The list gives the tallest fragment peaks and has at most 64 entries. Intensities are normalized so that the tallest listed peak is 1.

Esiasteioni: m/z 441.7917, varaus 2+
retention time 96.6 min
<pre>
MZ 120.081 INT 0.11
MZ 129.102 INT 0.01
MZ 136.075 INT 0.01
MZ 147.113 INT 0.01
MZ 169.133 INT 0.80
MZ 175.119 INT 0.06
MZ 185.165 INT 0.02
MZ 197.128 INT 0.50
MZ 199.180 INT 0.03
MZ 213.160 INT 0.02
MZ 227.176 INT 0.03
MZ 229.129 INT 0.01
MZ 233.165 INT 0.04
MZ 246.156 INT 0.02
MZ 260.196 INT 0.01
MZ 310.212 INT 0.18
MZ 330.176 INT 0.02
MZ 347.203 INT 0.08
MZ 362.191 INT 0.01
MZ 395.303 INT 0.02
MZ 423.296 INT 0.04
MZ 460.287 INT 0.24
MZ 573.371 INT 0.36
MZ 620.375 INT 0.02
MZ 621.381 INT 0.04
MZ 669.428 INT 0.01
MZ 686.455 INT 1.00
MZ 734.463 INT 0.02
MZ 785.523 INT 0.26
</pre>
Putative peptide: PVLILTAR (speculative); or PVIILTAR (speculative); or PVILLTAR (speculative)
Observed mass: 881.569 Da
Annotation under the best match:
- 175.119: y1
- 246.156: y2
- 347.203: y3
- 460.287: y4
- 573.371: y5
- 686.455: y6
- 785.523: y7
- 197.128: b2
- 310.212: b3
- 423.296: b4
- 229.129: y2-NH3
- 330.176: y3-NH3
- 669.428: y6-NH3
- 169.133: a2
- 395.303: a4
- 185.165: internal VL-CO
- 199.180: internal LI-CO
- 213.160: internal VL
- 227.176: internal LI

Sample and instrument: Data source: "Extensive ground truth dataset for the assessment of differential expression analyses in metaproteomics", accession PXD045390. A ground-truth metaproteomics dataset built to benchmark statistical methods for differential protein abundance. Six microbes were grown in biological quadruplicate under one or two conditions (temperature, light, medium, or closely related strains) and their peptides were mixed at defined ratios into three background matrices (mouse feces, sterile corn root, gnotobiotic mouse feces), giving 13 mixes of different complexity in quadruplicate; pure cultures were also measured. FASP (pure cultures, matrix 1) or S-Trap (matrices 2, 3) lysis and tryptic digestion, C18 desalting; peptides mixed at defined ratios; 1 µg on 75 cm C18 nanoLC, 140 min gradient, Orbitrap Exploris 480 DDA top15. Proteins were cut into peptides with trypsin. Instrument: Orbitrap Exploris 480, HCD.